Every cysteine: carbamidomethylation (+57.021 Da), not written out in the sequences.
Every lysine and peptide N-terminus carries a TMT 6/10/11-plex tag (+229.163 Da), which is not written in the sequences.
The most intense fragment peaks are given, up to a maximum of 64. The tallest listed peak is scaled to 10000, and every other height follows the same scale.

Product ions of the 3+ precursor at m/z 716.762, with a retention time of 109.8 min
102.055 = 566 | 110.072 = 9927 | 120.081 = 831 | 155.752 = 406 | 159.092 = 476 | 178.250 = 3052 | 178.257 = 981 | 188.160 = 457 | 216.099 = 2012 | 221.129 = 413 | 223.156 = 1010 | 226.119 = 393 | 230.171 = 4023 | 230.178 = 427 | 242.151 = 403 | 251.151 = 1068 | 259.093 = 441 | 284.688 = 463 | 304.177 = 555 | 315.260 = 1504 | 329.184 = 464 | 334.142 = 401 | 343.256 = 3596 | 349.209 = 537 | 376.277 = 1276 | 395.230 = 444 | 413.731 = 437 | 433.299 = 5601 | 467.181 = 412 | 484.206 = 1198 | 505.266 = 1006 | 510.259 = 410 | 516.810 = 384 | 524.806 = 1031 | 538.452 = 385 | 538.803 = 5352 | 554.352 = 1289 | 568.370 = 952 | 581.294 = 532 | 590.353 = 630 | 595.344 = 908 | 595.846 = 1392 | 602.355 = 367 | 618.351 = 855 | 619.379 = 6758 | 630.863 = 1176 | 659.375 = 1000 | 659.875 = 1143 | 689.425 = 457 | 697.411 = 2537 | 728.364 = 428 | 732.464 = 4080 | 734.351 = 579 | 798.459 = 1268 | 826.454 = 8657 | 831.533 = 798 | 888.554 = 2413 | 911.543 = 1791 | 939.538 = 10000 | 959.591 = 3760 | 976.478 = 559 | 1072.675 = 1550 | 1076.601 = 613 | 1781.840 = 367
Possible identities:
1. LPQEELHLAGVIWGK	almost certain, 99%
Chemical formula: C95[13C]8H164N22[15N]2O25; Bond coverage: 13 of 14
Ion assignments:
102.055	immonium E
110.072	immonium H
159.092	immonium W
223.156	LH-28 internal
226.119	PQ internal
230.171	tag ion
242.151	LAG internal
251.151	LH internal
259.093	EE internal
315.260	a1
343.256	b1
376.277	y1
433.299	y2
484.206	PQEE internal
538.803	b7(2+)
568.370	b3
595.344	b8(2+)
602.355	y3-17
619.379	y3
630.863	b9(2+)
659.375	b10(2+)
659.875	b10(2+) 13C
697.411	b4
732.464	y4
734.351	PQEELH internal
798.459	a5
826.454	b5
831.533	y5
888.554	y6
911.543	a6
939.538	b6
959.591	y7
1072.675	y8
1076.601	b7

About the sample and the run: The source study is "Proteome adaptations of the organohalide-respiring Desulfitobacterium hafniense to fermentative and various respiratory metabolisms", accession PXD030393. Source organism: Desulfitobacterium hafniense DCB-2. Sample conditions: strain: DCB-2; material: cells; extract: OFF-Gel peptide fraction; fraction: 05. The digest was prepared with trypsin. Fragmentation was carried out by HCD, with Orbitrap Fusion Lumos as the instrument.